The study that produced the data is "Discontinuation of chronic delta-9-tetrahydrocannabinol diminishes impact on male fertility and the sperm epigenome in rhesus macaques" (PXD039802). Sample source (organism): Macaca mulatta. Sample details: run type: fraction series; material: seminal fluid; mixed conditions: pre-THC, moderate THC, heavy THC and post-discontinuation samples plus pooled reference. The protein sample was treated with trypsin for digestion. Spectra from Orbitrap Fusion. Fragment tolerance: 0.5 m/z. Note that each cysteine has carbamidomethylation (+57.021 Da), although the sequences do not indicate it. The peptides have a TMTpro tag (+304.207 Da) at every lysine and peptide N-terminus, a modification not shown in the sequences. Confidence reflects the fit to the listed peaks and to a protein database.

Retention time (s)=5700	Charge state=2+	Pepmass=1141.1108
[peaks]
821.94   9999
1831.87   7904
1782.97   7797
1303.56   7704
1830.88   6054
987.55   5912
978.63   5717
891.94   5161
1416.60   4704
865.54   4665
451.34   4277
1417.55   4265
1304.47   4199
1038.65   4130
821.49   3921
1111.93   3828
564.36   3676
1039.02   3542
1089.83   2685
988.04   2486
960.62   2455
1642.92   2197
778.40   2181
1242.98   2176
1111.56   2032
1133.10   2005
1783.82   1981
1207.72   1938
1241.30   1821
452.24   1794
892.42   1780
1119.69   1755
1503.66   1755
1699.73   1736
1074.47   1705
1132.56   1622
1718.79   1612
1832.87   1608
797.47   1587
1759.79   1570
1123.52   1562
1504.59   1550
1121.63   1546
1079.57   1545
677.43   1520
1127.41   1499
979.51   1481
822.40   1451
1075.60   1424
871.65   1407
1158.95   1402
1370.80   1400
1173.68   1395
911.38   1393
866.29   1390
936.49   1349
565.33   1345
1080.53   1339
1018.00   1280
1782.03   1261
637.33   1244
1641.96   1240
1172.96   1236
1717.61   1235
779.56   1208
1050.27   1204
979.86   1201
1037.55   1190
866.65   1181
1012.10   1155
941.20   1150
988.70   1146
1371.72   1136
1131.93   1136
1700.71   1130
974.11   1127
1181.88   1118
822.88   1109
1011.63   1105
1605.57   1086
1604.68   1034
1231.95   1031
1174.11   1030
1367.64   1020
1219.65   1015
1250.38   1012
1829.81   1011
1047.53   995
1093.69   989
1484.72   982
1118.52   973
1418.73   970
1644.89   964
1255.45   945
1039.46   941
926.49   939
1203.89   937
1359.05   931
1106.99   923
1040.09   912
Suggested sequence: FANCNYNDISTLLK
Est. probability: 99%
Lower-ranked matches: n/a
Modified residues: only the fixed ones; Chemical formula: C89[13C]14H163N21[15N]4O30S; Calculated monoisotopic mass: 2280.2069 Da; Mass error: +0.0 ppm; Explained intensity: 42%; Backbone bonds with an ion: 12 of 13; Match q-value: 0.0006; Residues the ladder does not order: A2-N3
Peaks accounted for: b13 iso1 1831.87; b8 1303.56; b13 1830.88; y6 978.63; b9 1416.60; y5 865.54; y1 451.34; b9 iso1 1417.55; b8 iso1 1304.47; y2 564.36; y6-H2O 960.62; y4 778.40; y8 1207.72; b1 452.24; b10 1503.66; b12-H2O 1699.73; b6 1074.47; b4 797.47; b10 iso1 1504.59; y3 677.43; y6 iso1 979.51; y9 1370.80; b5 911.38; y2 iso1 565.33; b3 637.33; y4 iso1 779.56; y9 iso1 1371.72; parent-H2O^2 1131.93; b12-H2O iso1 1700.71; b11 iso1 1605.57; b11 1604.68; y13 1829.81; y7 1093.69; y10 1484.72; y11 1644.89